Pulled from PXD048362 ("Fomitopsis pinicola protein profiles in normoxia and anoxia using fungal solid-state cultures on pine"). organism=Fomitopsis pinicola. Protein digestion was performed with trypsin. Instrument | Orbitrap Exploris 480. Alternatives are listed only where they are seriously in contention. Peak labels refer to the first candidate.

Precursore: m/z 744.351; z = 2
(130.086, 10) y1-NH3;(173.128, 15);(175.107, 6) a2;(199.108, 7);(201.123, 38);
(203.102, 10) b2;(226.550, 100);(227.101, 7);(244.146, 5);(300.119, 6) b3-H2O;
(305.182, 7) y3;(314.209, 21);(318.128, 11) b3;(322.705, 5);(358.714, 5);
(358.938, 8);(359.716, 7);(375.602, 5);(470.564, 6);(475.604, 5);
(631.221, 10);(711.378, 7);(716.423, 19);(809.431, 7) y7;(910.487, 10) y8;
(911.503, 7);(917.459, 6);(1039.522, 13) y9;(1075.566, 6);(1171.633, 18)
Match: TTDMETVYELGTK (99%)
PTMs: none
Elemental formula: C63H102N14O25S
Calculated monoisotopic mass: 1486.6861 Da
Explained intensity: 21%
Bonds covered: 6 of 12
Measured neutral mass: 1486.687 Da
Order taken from the database: V7-L10, G11-K13